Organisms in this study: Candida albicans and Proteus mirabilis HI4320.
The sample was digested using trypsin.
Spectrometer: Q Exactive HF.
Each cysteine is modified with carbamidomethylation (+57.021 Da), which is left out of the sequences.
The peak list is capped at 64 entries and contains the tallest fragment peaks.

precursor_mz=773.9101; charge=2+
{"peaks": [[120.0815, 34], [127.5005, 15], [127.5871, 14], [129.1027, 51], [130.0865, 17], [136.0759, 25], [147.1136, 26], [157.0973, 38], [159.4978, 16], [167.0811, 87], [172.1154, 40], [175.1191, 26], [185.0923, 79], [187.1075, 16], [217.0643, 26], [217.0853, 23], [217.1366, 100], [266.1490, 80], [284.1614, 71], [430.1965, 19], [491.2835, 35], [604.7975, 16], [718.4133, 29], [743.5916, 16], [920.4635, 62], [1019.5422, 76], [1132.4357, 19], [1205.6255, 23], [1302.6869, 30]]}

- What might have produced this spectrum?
  MLPSVVSDQVASSVK
Conf.: 99%

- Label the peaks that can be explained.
  147.11 = y_1 | 491.28 = y_5 | 718.41 = y_7 | 920.46 = y_9 | 1019.54 = y_10 | 1205.63 = y_12 | 1302.69 = y_13 | 129.10 = y_1-H2O | 130.09 = y_1-NH3 | 217.14 = a_2 | 266.15 = int(PSV-H2O) | 284.16 = int(PSV) | 430.20 = int(VSDQ)